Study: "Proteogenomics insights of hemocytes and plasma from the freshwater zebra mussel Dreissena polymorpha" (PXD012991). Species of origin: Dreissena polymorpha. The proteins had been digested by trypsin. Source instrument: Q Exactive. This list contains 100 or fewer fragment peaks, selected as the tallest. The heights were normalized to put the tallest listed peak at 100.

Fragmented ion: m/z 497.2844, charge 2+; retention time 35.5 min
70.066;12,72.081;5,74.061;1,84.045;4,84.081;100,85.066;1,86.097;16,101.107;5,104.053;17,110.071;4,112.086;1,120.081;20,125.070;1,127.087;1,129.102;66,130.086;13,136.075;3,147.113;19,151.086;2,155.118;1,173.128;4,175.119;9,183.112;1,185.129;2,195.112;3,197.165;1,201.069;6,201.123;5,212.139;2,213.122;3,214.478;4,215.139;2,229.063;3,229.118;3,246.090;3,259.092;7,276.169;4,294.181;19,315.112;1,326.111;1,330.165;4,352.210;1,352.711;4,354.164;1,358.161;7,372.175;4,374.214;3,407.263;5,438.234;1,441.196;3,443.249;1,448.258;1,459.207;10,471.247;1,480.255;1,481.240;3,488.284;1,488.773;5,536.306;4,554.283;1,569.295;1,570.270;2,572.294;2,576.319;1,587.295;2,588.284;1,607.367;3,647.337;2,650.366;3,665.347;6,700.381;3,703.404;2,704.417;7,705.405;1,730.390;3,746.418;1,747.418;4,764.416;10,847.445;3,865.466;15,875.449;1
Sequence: KTVEEIFK
P(correct): 0.99
Runners-up: none
PTMs: none; Elemental formula: C46H76N10O14; Calculated monoisotopic mass: 992.5542 Da; Explained intensity: 71%; Bond coverage: 7 of 7; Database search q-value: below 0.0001; Protein: Vinculin (DPMN_012852, A0A9D4N7T8); Protein's organism: Dreissena polymorpha; Precursor neutral mass: 992.554 Da; Stretches of unproven order: none
Peak assignments:
* 84.081 = Imm-K-NH3
* 129.102 = y1-H2O
* 120.081 = Imm-F
* 147.113 = y1
* 294.181 = y2
* 86.097 = Imm-L/I
* 865.466 = y7
* 130.086 = y1-NH3
* 764.416 = y6
* 459.207 = int. TVEE
* 358.161 = int. VEE
* 665.347 = y5
* 407.263 = y3
* 72.081 = Imm-V
* 488.773 = prec-NH3 2+
* 101.107 = a1
* 330.165 = int. TVE
* 372.175 = int. EEI
* 84.045 = Imm-E-H2O
* 276.169 = y2-H2O
* 536.306 = y4
* 700.381 = b6
* 213.122 = b2-NH3
* 847.445 = b7
* 570.270 = b5-NH3
* 212.139 = b2-H2O
* 647.337 = y5-H2O
* 587.295 = b5
* 746.418 = y6-H2O
* 471.247 = int. VEEI
* 569.295 = b5-H2O
* 74.061 = Imm-T
* 354.164 = int. EEI-H2O
* 488.284 = prec-H2O 2+